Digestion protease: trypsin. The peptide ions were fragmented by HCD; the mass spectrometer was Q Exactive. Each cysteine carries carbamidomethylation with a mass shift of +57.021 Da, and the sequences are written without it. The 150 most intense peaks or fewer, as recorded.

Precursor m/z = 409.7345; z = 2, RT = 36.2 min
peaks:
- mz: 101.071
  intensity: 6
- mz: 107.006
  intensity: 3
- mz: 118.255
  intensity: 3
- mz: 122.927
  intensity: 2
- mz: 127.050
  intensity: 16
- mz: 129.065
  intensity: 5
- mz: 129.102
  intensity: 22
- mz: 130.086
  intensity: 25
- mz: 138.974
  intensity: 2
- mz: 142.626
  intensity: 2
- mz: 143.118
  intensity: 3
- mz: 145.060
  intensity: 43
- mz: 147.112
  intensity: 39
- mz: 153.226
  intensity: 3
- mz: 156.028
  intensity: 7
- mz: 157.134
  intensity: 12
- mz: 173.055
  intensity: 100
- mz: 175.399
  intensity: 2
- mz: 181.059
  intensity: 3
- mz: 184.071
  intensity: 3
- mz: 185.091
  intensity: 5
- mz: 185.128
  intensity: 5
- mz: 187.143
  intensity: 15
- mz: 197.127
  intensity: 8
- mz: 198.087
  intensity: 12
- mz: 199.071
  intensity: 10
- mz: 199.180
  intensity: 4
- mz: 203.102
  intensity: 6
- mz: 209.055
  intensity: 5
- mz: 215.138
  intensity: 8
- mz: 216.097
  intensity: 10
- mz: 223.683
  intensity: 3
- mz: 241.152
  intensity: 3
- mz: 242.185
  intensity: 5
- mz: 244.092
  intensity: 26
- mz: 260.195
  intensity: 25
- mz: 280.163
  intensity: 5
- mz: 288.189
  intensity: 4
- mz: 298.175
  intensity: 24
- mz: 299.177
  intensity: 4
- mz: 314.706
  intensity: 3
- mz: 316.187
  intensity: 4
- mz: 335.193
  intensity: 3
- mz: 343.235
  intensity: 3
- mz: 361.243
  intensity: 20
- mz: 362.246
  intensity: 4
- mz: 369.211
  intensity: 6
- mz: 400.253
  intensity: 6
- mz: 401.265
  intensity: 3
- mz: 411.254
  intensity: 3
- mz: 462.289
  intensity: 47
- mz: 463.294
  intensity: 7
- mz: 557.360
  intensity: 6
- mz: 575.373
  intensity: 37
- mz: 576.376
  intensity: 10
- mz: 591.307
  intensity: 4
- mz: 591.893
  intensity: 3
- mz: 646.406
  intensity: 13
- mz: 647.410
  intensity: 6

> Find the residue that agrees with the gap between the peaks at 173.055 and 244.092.
The separation is 71.037, consistent with alanine (A) at residue mass 71.037.

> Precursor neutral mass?
A neutral mass of 817.454 Da follows from (m/z − 1.00728) × 2.

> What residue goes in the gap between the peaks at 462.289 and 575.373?
A residue mass of 113.084, that of leucine or isoleucine (L/I), matches the observed gap of 113.084.

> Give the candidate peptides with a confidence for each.
DGALTTLK, probability 0.99

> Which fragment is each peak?
b2 173.055; y4 462.289; a2 145.060; y1 147.112; y5 575.373; b3 244.092; y2 260.195; y1-17 130.086; int. LTT-18 298.175; y1-18 129.102; y3 361.243; int. LT-28 187.143; y6 646.406; int. AL-28 157.134; y5+i 576.376; a3 216.097; int. LT 215.138; int. LT-18 197.127; y4+i 463.294; y5-18 557.360; int. GA-28 101.071; y6+i 647.410; int. TT 203.102; int. TT-18 185.091; y2-18 242.185; int. AL 185.128; int. GA 129.065; y3+i 362.246; int. LTT 316.187; y5(2+) 288.189; int. LTT-18+i 299.177; y6-18(2+) 314.706; y3-18 343.235

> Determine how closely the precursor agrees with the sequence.
m/z (calc) = 409.7345; error = -0.1 ppm.

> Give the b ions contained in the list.
b2 and b3.

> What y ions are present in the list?
y1, y2, y3, y4, y5 and y6.

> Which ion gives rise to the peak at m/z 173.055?
Peak at m/z 173.055, assigned b2: the first 2 residues (DG), charge 1+.